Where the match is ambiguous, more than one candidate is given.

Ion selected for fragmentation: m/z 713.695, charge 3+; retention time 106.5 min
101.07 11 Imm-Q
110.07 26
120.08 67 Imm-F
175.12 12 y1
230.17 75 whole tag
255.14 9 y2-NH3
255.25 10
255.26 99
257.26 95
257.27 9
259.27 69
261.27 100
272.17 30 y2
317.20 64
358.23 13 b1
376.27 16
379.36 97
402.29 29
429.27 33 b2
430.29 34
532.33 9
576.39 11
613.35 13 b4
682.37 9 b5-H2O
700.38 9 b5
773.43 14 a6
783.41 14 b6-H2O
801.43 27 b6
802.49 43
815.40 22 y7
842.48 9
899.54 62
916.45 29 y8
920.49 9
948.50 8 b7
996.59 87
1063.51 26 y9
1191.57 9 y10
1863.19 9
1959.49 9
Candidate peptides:
#1 [TMT6plex]-QAPSSTFQFTTGQQEPR, probability 99%
PTMs: a TMT 6/10/11-plex tag on the N-terminus; Molecular formula: C90[13C]4H144N25[15N]O31; Calculated mass: 2138.0595 Da; Share of listed intensity explained: 32%; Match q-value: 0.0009; Protein's organism: Mytilus galloprovincialis; Precursor neutral mass: 2138.063 Da; Stretches of unproven order: P3-S4, T11-E15
Apparently also in the isolation window: [TMT6plex]-SIPPPESLK[TMT6plex] (2+, m/z 713.44): 376.27 y1, 430.29 b2, 576.39 y3, 802.49 y5, 899.54 y6, 996.59 y7

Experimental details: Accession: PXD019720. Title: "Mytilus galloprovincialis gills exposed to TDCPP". Organism(s): Mytilus galloprovincialis. Cleavage enzyme: trypsin. Data were collected on LTQ Orbitrap Elite.